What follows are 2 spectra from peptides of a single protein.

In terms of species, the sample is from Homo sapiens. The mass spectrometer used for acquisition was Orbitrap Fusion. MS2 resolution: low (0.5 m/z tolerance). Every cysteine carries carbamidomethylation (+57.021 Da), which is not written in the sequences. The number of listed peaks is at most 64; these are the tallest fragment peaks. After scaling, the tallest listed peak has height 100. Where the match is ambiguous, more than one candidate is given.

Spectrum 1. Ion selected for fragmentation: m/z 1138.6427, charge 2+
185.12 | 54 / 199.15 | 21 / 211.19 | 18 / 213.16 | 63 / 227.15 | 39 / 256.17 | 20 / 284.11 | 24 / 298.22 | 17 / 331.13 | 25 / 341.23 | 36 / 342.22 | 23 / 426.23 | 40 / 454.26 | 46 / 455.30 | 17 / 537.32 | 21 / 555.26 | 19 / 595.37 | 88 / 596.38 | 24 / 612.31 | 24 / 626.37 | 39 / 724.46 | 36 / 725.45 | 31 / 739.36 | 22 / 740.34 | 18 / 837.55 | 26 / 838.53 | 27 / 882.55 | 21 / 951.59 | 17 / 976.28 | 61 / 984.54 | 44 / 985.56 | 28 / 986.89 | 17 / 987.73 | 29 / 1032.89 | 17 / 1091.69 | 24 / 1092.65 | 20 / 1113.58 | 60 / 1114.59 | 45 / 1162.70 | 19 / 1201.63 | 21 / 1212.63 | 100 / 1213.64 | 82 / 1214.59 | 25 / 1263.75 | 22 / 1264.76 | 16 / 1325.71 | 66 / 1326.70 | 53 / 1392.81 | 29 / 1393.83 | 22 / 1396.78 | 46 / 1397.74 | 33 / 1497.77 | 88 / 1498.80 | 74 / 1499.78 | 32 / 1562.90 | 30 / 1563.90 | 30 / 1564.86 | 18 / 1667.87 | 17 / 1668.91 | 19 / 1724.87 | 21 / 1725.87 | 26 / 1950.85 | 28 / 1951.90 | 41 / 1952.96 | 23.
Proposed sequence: VLLPEGGITAIVEFLEPLEAR[Label:13C(6)15N(4)]
Estimated probability: 0.99
Peak assignments: y1 or a2 (185.12), b2 (213.16), y2 (256.17), a3 (298.22), y5 (595.37), y5 isotope (596.38), y6 (724.46), y7 (837.55), b10 (951.59), y18++ (976.28), y8 (984.54), y8 isotope (985.56), y19++ (1032.89), y9 (1113.58), y9 isotope (1114.59), y10 (1212.63), y10 isotope (1213.64), y11 (1325.71), y11 isotope (1326.70), y12 (1396.78), y12 isotope (1397.74), y13 (1497.77), y13 isotope (1498.80), y15 (1667.87), y15 isotope (1668.91), y16 (1724.87), y16 isotope (1725.87)

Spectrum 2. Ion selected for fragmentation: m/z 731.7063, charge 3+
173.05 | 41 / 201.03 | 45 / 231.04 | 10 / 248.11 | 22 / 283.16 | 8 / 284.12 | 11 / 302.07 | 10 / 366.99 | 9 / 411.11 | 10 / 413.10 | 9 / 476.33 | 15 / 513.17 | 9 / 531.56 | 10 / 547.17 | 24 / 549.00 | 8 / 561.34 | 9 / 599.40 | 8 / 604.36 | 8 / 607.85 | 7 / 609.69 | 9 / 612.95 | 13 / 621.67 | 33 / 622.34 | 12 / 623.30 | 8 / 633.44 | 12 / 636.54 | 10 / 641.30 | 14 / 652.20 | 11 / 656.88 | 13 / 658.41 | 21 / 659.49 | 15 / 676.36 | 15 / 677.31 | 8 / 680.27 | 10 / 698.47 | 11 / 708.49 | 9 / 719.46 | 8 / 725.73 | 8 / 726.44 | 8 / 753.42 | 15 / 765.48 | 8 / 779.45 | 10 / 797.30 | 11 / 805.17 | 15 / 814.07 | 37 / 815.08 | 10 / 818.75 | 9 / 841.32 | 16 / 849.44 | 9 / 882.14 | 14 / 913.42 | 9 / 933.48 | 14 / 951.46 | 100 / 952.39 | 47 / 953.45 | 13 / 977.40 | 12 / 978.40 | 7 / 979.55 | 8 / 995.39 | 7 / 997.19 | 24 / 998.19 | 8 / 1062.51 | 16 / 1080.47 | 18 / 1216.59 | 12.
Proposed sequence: AETEK[Label:13C(6)15N(2)]PANQK[Label:13C(6)15N(2)]EPTTCHTVK[Label:13C(6)15N(2)]
Estimated probability: 0.99
Peak assignments: a2 (173.05), b2 (201.03), b3-H2O or b5++ (284.12), b3 (302.07), b4-H2O (413.10), y8++ (476.33), b11-H2O++ (612.95), b11++ (621.67), y5 (652.20), precursor-H2O+++ (725.73), y6 (753.42), y13++ (765.48), y14++ (814.07), b8 (849.44), y15++ (882.14), y8-H2O (933.48), y8 (951.46), y8 isotope (952.39), b9 (977.40), b9 isotope (978.40), y17++ (997.19), y9 (1080.47), y10 (1216.59)

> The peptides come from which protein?
Probable RNA-binding protein 19 (RBM19, Q9Y4C8).

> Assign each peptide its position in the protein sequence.
AETEKPANQKEPTTCHTVK (279-297), VLLPEGGITAIVEFLEPLEAR (616-636).

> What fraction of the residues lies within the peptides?
A total of 40 of 960 residues (4%).